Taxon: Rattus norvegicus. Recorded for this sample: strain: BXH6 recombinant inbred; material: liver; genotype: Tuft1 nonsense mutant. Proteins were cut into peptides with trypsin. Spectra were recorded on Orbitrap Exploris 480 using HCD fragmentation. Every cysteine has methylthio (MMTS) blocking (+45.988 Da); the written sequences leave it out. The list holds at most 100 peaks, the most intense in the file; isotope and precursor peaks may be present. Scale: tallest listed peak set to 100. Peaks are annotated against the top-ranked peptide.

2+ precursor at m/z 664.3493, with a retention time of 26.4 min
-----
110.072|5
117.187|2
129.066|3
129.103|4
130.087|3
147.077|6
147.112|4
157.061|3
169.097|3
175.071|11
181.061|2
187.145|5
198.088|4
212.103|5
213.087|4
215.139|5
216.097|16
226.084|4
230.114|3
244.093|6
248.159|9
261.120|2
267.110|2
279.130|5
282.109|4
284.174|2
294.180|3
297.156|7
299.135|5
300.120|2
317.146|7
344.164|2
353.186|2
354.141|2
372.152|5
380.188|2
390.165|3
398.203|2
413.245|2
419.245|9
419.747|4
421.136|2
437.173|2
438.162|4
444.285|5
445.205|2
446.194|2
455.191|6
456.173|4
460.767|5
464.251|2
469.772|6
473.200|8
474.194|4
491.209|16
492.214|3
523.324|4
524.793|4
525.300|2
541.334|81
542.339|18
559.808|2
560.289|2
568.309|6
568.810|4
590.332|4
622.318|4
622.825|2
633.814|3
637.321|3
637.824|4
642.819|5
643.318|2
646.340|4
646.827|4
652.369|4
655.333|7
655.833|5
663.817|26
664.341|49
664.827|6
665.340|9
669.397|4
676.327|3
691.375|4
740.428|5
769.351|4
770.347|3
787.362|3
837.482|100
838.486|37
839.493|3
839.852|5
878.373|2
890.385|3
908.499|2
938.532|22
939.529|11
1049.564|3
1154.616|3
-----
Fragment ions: 147.112 is y1+ | 248.159 is y2+ | 444.285 is y4+ | 541.334 is y5+ | 669.397 is y6+ | 740.428 is y7+ | 837.482 is y8+ | 419.245 is y8++ | 938.532 is y9+ | 469.772 is y9++ | 175.071 is b2+ | 390.165 is b4+ | 491.209 is b5+ | 787.362 is b8+ | 129.103 is y1-H2O+ | 130.087 is y1-NH3+ | 523.324 is y5-H2O+ | 652.369 is y6-NH3+ | 460.767 is y9-H2O++ | 1049.564 is y10-NH3+ | 524.793 is y10-H2O++ | 568.309 is y11-H2O++ | 157.061 is b2-H2O+ | 244.093 is b3-H2O+ | 372.152 is b4-H2O+ | 473.200 is b5-H2O+ | 769.351 is b8-H2O+ | 147.077 is a2+ | 655.333 is parent-H2O++ | 169.097 is internal-PA | 198.088 is internal-SQ-H2O | 212.103 is internal-QT-H2O | 216.097 is internal-SQ | 230.114 is internal-QT | 294.180 is internal-PPV | 297.156 is internal-PAQ | 299.135 is internal-SQT-H2O | 317.146 is internal-SQT | 398.203 is internal-QTPA | 590.332 is internal-PAQPPV | 419.747 is y8++ isotope | 492.214 is b5+ isotope | 525.300 is y10-H2O++ isotope | 542.339 is y5+ isotope | 568.810 is y11-H2O++ isotope | 655.833 is parent-H2O++ isotope | 838.486 is y8+ isotope | 839.493 is y8+ 2nd isotope | 939.529 is y9+ isotope
Possible peptides:
1. SSSQTPAQPPVTK (prob. 99%)
Formula: C56H94N16O21; Calculated mass: 1326.6779 Da; Matched intensity: 68%; Bond coverage: 9 of 12; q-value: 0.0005